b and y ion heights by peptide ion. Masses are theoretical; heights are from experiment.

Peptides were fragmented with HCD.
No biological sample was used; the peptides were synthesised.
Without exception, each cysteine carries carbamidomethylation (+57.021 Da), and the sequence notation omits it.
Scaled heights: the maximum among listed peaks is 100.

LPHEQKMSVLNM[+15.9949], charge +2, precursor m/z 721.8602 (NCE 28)
166.05 32 y1
211.14 18 b2
280.10 36 y2
348.20 5 b3
393.18 14 y3
525.77 9 b9++
582.32 5 b10++
616.79 100 y10++
639.34 9 b11++
665.32 27 y11++
1050.54 9 b9
1095.52 5 y9
1163.62 14 b10
1232.58 5 y10

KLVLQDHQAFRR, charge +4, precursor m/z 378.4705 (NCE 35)
175.12 35 y1
242.19 2 b2
272.15 8 y6+++
275.17 4 y4++
339.20 13 y5++
341.25 5 b3
390.88 4 y9+++
407.73 100 y6++
454.34 4 b4
465.24 24 y7++
478.29 2 y3
529.27 39 y8++
549.33 4 y4
585.81 66 y9++
635.34 20 y10++
677.38 3 y5

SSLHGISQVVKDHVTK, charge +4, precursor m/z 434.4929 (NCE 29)
147.11 60 y1
175.07 25 b2
242.65 8 y4++
248.16 58 y2
276.16 6 y7+++
298.16 6 b6++
300.16 4 y5++
309.19 8 y8+++
341.68 8 b7++
347.23 13 y3
364.21 31 y6++
380.88 13 y10+++
405.71 10 b8++
413.74 79 y7++
437.59 6 y12+++
455.24 4 b9++
463.28 63 y8++
463.58 6 b13+++
482.24 29 b5
483.27 100 y13+++
484.29 31 y4
520.97 40 y14+++
527.31 12 y9++
530.29 4 b15+++
549.98 75 y15+++
570.82 63 y10++
595.32 52 b6
599.31 44 y5
626.34 4 b12++
627.36 8 y11++
655.88 67 y12++
682.35 25 b7
694.87 12 b13++
724.40 19 y13++
727.41 58 y6
810.41 21 b8
826.48 25 y7
909.48 4 b9
925.55 8 y8

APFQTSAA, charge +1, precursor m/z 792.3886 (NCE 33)
161.09 10 y2
169.10 48 b2
316.17 51 b3
444.22 100 b4
477.23 10 y5
545.27 35 b5
632.30 13 b6
703.34 24 b7
721.35 18 y7

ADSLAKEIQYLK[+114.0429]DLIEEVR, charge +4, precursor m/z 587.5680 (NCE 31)
175.12 13 y1
187.07 39 b2
274.10 14 b3
274.19 21 y2
323.18 5 y5++
379.72 1 y6++
387.19 4 b4
403.23 22 y3
458.22 3 b5
478.76 2 b9++
532.27 100 y4
558.31 32 y8++
560.29 2 b10++
568.31 2 b14+++
586.32 3 b6
614.85 26 y9++
630.68 2 y14+++
645.36 54 y5
649.01 2 b16+++
654.36 11 y15+++
692.06 5 y16+++
696.38 26 y10++
715.36 18 b7
721.07 19 y17+++
737.90 1 b12++
758.44 21 y6
760.41 8 y11++
795.41 2 b13++
816.95 3 y12++
828.45 11 b8
851.95 2 b14++
873.47 42 y7
881.47 2 y13++
945.52 4 y14++
956.50 6 b9
981.04 5 y15++
1115.61 15 y8
1119.57 3 b10
1228.69 3 y9
1232.65 3 b11
1391.75 1 y10

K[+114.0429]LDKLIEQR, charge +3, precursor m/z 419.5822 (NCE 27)
175.12 7 y1
216.61 1 y3++
273.16 9 y4++
303.18 35 y2
329.70 2 y5++
356.23 5 b2
356.72 3 b5++
393.75 10 y6++
413.26 1 b6++
432.22 100 y3
451.26 31 y7++
471.26 7 b3
507.80 26 y8++
545.30 67 y4
599.35 12 b4
658.39 22 y5
712.44 18 b5
786.48 5 y6
901.51 9 y7
1014.59 3 y8

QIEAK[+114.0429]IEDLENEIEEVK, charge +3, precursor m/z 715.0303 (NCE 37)
147.11 62 y1
242.15 28 b2
246.18 83 y2
371.19 9 b3
375.22 45 y3
442.23 18 b4
495.24 2 y8++
504.27 100 y4
617.35 66 y5
684.37 5 b5
746.39 35 y6
851.43 5 y13++
860.44 69 y7
989.48 48 y8
1102.56 18 y9
1217.59 17 y10
1346.63 22 y11
1459.72 10 y12

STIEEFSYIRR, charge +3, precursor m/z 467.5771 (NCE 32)
175.12 15 y1
189.09 16 b2
304.19 1 y4++
331.22 1 y2
347.70 4 y5++
421.24 24 y6++
444.30 1 y3
485.76 38 y7++
550.28 100 y8++
606.82 80 y9++
657.35 7 y10++
694.40 2 y5
841.47 1 y6

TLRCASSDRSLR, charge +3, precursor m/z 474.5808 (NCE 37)
175.12 68 y1
215.14 14 b2
266.14 7 b4++
266.17 100 y4++
288.20 13 y2
301.66 5 b5++
323.69 8 y5++
345.17 3 b6++
367.20 5 y6++
371.24 14 b3
375.24 51 y3
410.72 12 y7++
446.24 24 y8++
524.25 26 b9++
526.25 90 y9++
531.27 12 b4
531.34 3 y4
567.77 18 b10++
602.31 21 b5
624.31 10 b11++
689.34 13 b6
776.37 3 b7
820.43 2 y7
891.40 26 b8

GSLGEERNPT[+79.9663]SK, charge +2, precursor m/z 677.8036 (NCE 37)
145.06 17 b2
147.11 44 y1
234.14 64 y2
258.14 18 b3
315.17 11 b4
729.35 30 b7
843.40 100 b8

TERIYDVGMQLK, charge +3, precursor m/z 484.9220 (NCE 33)
147.11 10 y1
231.10 3 b2
250.65 1 b4++
260.15 2 y4++
260.20 15 y2
338.20 1 y6++
387.20 16 b3
388.26 9 y3
389.69 13 b6++
500.28 17 b4
519.30 13 y4
576.32 87 y5
611.83 8 y10++
663.35 10 b5
675.39 16 y6
778.37 100 b6
790.41 13 y7
877.44 2 b7
934.46 4 b8
1065.50 1 b9

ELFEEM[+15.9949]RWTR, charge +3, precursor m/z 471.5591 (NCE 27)
175.12 2 y1
243.13 4 b2
276.17 1 y2
309.68 2 y4++
383.19 12 y5++
447.72 38 y6++
462.25 2 y3
512.24 79 y7++
585.77 100 y8++
642.31 4 y9++